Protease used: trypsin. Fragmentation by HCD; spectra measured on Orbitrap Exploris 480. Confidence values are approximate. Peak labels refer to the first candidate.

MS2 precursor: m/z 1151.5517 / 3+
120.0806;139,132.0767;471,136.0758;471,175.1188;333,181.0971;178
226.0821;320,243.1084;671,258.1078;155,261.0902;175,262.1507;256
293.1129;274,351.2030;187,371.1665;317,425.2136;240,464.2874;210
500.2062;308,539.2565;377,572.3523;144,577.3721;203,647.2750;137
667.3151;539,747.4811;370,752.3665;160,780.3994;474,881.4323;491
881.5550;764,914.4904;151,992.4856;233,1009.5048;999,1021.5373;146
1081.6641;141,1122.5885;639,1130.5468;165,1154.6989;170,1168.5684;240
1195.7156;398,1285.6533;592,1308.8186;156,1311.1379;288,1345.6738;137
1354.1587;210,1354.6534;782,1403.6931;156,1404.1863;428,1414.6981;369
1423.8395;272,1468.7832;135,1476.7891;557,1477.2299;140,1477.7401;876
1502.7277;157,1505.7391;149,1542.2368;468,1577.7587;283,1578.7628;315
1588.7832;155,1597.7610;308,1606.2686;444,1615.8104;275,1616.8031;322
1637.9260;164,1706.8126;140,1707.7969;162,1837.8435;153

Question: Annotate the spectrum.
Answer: 175.1188: y1 +R; 262.1507: y2 +S; 425.2136: y3 +Y; 539.2565: y4 +N; 667.3151: y5 +Q; 780.3994: y6 +L; 1009.5048: y8 +QT; 1122.5885: y9 +L; 1285.6533: y10 +Y; 1414.6981: y11 +E; 1577.7587: y12 +Y; 1706.8126: y13 +E; 1837.8435: y14 +M; 1354.1587: y22²⁺; 243.1084: b2 +NQ; 371.1665: b3 +Q; 1502.7277: b13; 1615.8104: b14 +I; 992.4856: y8-NH3; 226.0821: b2-NH3; 261.0902: internal ME; 293.1129: internal EY; 120.0806: imm F; 136.0758: imm Y; 1578.7628: y12+i; 1616.8031: b14+i

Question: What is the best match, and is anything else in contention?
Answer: NQQDFISAIDRDVIMEYEYLQTLQNYSR - near certain

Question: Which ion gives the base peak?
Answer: The peak at m/z 1009.5048 comes from y8, that is, the last 8 residues (QTLQNYSR), charge 1+.

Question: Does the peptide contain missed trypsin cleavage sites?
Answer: Yes; the enzyme missed 1, after R11.

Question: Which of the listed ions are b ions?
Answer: b2, b3, b13 and b14.